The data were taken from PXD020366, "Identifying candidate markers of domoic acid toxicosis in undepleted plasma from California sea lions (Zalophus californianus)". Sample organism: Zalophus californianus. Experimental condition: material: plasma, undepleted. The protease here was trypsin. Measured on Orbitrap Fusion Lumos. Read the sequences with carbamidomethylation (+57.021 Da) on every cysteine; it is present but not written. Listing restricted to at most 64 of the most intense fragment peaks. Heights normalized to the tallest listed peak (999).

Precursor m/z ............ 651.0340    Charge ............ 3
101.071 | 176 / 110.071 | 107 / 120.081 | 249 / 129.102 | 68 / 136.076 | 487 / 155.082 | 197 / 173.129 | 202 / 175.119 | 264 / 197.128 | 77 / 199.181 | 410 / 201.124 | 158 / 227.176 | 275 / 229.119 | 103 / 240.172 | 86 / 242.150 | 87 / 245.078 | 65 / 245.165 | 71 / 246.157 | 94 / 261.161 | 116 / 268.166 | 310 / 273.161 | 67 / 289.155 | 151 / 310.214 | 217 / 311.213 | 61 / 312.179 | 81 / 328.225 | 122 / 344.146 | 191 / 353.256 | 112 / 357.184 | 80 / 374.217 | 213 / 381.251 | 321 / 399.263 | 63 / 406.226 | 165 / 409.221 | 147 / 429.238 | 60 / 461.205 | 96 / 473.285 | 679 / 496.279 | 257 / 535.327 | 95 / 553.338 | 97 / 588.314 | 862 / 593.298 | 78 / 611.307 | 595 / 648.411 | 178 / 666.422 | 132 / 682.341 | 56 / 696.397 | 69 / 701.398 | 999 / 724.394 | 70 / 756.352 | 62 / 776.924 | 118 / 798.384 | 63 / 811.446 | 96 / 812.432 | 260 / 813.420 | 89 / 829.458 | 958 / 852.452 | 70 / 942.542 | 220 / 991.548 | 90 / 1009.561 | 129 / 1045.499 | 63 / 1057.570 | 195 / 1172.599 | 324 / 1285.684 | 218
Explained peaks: 175.119 (y1), 246.157 (y2), 374.217 (y3), 473.285 (y4), 588.314 (y5), 701.398 (y6), 829.458 (y7), 942.542 (y8), 1057.570 (y9), 1172.599 (y10), 1285.684 (y11), 776.924 (y14²⁺), 227.176 (b2), 328.225 (b3), 399.263 (b4), 553.338 (b6), 666.422 (b7), 1009.561 (b10), 811.446 (y7-H2O), 406.226 (y7-H2O²⁺), 310.214 (b3-H2O), 381.251 (b4-H2O), 535.327 (b6-H2O), 648.411 (b7-H2O), 991.548 (b10-H2O), 199.181 (a2), 155.082 (int(PG)), 201.124 (int(LD-CO)), 229.119 (int(LD)), 242.150 (int(IQ)), 268.166 (int(PGI)), 344.146 (int(LDD)), 496.279 (int(PGILD)), 611.307 (int(PGILDD)), 101.071 (Q immonium)
Matches:
1. ILTAPGILDDIQLDVQAR (0.99)
Modifications: none; Molecular formula: C86H147N23O28; Theoretical neutral mass: 1950.0786 Da; Explained intensity: 75%; Cleavages seen: 15 of 17; Protein match: Complement C4-B-like (LOC113927201, A0A6J2DQU4); Species: Zalophus californianus; Measured neutral mass: 1950.080 Da; Residues the ladder does not order: P5-G6